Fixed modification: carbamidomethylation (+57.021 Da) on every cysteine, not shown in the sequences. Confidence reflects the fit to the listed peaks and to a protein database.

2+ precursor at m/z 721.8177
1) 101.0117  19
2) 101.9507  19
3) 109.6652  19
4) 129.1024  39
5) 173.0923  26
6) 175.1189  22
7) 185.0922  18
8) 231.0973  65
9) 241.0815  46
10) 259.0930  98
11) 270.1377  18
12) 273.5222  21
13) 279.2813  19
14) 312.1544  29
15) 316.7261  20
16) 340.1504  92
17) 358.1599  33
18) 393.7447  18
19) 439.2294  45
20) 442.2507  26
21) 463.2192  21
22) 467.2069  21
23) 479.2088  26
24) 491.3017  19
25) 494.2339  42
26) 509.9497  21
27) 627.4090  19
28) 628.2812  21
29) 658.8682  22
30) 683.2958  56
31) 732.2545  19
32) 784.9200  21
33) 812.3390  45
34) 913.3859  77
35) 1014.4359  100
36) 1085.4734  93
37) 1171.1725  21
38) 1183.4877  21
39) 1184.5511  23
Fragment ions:
175.1189 → y1
439.2294 → y3
683.2958 → y5
812.3390 → y6
913.3859 → y7
1014.4359 → y8
1085.4734 → y9
1184.5511 → y10
259.0930 → b2
358.1599 → b3
241.0815 → b2-H2O
340.1504 → b3-H2O
231.0973 → a2
173.0923 → AT internal
Best candidate: EEVATTEEDTYR
Match confidence: high
Formula: C59H91N15O27; Theoretical neutral mass: 1441.6209 Da; Precursor error: -0.0 ppm; Cleavages seen: 8 of 11; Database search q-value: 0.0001; From protein: Metalloendopeptidase (LOC115580127, A0A671UHR6); Species: Sparus aurata; Precursor neutral mass: 1441.621 Da; Stretches of unproven order: E8-D9, T10-Y11

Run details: Biological source: Sparus aurata. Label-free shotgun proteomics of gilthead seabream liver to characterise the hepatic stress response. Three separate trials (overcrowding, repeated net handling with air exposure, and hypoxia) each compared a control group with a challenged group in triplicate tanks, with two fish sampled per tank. Sample conditions: material: liver; trial: overcrowding; time: 54 days. Protein cleavage by trypsin. Instrument for these spectra: Q Exactive.